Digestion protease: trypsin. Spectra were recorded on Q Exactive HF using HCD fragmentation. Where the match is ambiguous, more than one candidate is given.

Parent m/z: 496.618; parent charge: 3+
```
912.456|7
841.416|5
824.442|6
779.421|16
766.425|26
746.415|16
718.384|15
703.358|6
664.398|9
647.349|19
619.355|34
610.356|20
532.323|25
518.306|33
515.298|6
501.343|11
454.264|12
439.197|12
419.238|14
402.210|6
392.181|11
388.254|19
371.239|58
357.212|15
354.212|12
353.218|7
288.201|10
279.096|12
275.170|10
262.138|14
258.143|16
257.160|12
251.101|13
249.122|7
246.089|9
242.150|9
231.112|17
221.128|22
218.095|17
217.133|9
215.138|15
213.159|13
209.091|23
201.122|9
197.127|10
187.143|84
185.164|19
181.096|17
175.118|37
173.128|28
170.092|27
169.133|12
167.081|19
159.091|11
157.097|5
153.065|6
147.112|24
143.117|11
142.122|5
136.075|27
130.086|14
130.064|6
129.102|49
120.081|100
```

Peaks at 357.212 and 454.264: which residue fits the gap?
Observed 97.052, residue mass 97.053, matched to proline (P).

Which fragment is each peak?
- 147.112: y1 +K
- 275.170: y2 +Q
- 388.254: y3 +L
- 501.343: y4 +I
- 664.398: y5 +Y
- 779.421: y6 +D
- 357.212: b3 +KID
- 454.264: b4 +P
- 610.356: b6 +VG
- 824.442: b8 +VD
- 129.102: y1-H2O
- 130.086: y1-NH3
- 257.160: y2-H2O
- 258.143: y2-NH3
- 136.075: Imm-Y

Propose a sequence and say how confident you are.
KIDPVGVDYILQK
How sure: almost certain

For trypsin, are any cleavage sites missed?
1, after K1.